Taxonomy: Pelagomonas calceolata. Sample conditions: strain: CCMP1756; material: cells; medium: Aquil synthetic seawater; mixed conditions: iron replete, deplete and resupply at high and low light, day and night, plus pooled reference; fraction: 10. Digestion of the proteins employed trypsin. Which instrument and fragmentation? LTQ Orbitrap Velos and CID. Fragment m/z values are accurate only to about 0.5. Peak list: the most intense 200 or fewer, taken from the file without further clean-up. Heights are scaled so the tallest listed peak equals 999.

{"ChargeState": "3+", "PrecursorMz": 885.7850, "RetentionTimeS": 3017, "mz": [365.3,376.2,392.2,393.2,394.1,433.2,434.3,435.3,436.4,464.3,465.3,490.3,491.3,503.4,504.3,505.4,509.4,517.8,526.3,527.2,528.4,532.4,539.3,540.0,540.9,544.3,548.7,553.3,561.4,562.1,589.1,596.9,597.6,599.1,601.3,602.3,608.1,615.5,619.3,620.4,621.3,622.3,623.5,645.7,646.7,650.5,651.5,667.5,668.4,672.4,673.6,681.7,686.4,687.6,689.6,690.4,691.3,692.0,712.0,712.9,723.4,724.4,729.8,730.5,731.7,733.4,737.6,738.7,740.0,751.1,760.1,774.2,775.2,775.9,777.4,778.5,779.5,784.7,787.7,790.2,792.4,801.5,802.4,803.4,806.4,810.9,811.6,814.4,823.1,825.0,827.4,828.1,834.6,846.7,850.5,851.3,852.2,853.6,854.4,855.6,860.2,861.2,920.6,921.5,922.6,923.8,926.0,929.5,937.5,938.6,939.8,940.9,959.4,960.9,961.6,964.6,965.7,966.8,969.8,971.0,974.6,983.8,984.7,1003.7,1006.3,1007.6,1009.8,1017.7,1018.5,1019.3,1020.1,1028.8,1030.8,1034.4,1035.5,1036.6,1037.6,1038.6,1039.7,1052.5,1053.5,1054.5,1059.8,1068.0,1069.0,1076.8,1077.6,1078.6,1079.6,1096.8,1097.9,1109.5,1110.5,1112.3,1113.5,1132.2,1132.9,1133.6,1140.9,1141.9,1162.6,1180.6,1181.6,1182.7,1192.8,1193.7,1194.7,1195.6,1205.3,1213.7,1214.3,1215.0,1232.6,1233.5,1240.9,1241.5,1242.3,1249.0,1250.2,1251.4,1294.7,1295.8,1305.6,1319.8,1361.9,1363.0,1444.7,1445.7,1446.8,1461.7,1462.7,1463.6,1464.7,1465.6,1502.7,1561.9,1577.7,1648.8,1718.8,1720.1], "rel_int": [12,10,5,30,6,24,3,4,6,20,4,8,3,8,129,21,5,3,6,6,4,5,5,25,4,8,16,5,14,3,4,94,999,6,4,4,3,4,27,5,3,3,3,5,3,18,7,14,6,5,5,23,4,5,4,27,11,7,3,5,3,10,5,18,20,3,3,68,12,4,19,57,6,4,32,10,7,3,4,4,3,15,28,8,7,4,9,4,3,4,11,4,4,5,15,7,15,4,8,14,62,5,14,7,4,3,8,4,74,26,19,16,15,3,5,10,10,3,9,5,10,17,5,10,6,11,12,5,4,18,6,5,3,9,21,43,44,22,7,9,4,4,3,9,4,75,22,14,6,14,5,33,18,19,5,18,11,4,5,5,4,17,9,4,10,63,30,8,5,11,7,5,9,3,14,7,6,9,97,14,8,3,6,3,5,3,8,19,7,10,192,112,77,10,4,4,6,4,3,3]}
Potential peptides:
1. (tmt)-YAWK(tmt)ADPANAGDC(cam)SADAGK(tmt) - 99%
Molecular formula: C107[13C]12H182N27[15N]3O36S
Calculated monoisotopic mass: 2654.3367 Da
Matched intensity: 57%
Cleavages seen: 14 of 18
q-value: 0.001
Order not fixed by the main ion series: W3-A5, P7-A8, G18-K19
Assignments: 393.2 [b1] | 394.1 [b1 13C] | 433.2 [y2] | 434.3 [y2 13C] | 464.3 [b2] | 465.3 [b2 13C] | 504.3 [y3] | 505.4 [y3 13C] | 540.0 [b5(2+)] | 597.6 [b6(2+)] | 619.3 [y4] | 620.4 [y4 13C] | 681.7 [b8(2+)] | 690.4 [y5] | 691.3 [y5 13C] | 738.7 [b9(2+)] | 774.2 [b10(2+)] | 777.4 [y6] | 778.5 [y6 13C] | 802.4 [b11(2+)] | 860.2 [b12(2+)] | 937.5 [y7] | 938.6 [y7 13C] | 1035.5 [y8-NH3] | 1109.5 [y9] | 1110.5 [y9 13C] | 1193.7 [b6] | 1194.7 [b6 13C] | 1462.7 [y13] | 1463.6 [y13 13C]